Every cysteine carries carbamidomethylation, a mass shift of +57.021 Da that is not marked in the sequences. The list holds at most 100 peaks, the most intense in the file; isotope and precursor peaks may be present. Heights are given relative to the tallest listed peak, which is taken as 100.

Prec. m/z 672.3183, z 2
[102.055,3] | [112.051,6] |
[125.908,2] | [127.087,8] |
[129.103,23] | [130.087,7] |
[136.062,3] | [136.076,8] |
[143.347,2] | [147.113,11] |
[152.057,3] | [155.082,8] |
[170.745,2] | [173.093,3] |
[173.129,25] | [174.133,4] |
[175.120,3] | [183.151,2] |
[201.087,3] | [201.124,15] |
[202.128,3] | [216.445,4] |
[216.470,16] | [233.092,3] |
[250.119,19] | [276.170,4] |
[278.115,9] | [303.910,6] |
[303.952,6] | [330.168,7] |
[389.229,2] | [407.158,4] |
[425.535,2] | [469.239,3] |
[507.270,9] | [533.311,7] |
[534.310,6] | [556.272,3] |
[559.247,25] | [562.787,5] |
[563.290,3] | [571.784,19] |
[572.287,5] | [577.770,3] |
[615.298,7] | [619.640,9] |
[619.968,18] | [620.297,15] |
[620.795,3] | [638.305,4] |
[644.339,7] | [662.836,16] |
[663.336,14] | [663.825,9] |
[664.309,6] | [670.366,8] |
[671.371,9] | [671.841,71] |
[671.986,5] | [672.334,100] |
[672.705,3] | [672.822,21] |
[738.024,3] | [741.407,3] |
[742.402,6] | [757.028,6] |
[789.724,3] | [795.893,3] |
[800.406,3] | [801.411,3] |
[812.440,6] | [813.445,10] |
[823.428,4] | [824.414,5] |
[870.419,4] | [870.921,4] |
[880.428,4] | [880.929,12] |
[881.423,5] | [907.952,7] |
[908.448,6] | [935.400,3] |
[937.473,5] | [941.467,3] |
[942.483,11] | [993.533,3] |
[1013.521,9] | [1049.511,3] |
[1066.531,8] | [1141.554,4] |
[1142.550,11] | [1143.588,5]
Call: NYENGKNDYVK (almost certain)
Calculated monoisotopic mass: 1342.6153 Da | Share of listed intensity explained: 17% | Bond coverage: 7 of 10 | Precursor neutral mass: 1342.622 Da | Residues the ladder does not order: G5-K6, N7-D8, Y9-V10
Ions assigned: 147.113 y1 +K; 638.305 y5; 823.428 y7 +GK; 937.473 y8 +N; 469.239 y8^2+; 1066.531 y9 +E; 615.298 y10^2+ +Y; 278.115 b2 +NY; 407.158 b3 +E; 935.400 b8; 129.103 y1-18; 130.087 y1-17; 620.297 y5-18; 1049.511 y9-17; 250.119 a2; 102.055 immonium E; 136.076 immonium Y

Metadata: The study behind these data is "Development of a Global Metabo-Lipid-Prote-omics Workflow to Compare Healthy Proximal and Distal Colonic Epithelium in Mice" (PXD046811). Organism(s): Mus musculus. Experimental condition: genotype: wild type; health: healthy. Cleaved with trypsin. MS/MS on Q Exactive HF-X, fragmentation by HCD.